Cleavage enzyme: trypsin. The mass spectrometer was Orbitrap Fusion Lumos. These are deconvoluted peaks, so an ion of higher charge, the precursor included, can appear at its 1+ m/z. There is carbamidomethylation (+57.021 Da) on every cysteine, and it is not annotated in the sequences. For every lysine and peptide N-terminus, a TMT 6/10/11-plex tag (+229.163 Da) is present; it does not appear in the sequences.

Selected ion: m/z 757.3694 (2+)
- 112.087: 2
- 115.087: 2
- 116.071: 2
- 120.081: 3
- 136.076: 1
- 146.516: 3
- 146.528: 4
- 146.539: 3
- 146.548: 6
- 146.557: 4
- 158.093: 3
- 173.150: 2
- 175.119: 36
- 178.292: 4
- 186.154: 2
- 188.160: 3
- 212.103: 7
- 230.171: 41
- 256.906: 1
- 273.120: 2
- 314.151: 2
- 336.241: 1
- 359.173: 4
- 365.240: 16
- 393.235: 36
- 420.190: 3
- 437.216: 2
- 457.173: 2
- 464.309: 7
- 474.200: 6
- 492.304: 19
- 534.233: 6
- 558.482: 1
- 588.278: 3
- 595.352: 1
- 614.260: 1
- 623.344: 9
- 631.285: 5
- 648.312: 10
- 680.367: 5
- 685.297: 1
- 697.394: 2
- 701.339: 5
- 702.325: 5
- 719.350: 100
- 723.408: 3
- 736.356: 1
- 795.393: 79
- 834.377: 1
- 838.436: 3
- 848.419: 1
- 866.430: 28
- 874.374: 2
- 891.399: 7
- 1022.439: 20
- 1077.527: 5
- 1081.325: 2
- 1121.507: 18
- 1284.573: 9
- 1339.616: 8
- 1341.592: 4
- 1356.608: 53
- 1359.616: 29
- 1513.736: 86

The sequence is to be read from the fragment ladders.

From precursor m/z 757.3694 and charge 2+, the neutral mass comes to 1512.724 Da.

y series read C-terminus first; origin at water plus a proton (19.018):
y1 175.119: +156.101 = R
y3 437.216: +262.097 = possibly D + F, or M + M (order not shown)
y5 648.312: +211.096 = possibly N + P (order not shown)
y6 719.350: +71.038 = A
y7 834.377: +115.027 = D
y8 891.399: +57.022 = G
y9 1022.439: +131.040 = M
y10 1121.507: +99.068 = V
MH+ exceeds the last y ion by 392.22, corresponding to Y with the terminal +229.16

The b series goes from the N-terminus, and its starting value is a proton (1.007):
b1 393.235: +392.228 = Y with the terminal +229.16
b2 492.304: +99.069 = V
b3 623.344: +131.040 = M
b4 680.367: +57.023 = G
b5 795.393: +115.026 = D
b6 866.430: +71.037 = A
b8 1077.527: +211.097 = possibly N + P (order not shown)
b10 1339.616: +262.089 = possibly D + F, or M + M (order not shown)
Subtract the last b ion from the whole peptide (MH+, less water): 156.10 = R

These singly charged ions give only part of the sequence: YVMGDA<211.097><262.089>R.

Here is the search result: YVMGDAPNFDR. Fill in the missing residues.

PN weighs 211.096, for the gap of 211.097.
FD weighs 262.095, for the gap of 262.089.
The peptide's calculated mass is 1512.723 Da.

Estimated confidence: 99%
Peak identities: 719.350: y6, 1513.736: precursor, 795.393: b5, 230.171: intact tag, 175.119: y1, 393.235: b1, 866.430: b6, 1022.439: y9, 492.304: b2, 1121.507: y10, 365.240: a1, 648.312: y5, 623.344: b3, 1339.616: b10, 891.399: y8, 212.103: int(PN), 464.309: a2, 474.200: int(PNFD), 534.233: y4-NH3, 631.285: y5-NH3, 1077.527: b8, 701.339: y6-H2O, 702.325: y6-NH3, 680.367: b4, 359.173: int(PNF), 158.093: y1-NH3, 120.081: imm. F, 838.436: a6, 420.190: y3-NH3, 273.120: y2-NH3, 437.216: y3, 874.374: y8-NH3, 112.087: imm. R-NH3, 136.076: imm. Y, 595.352: a3, 834.377: y7, 848.419: b6-H2O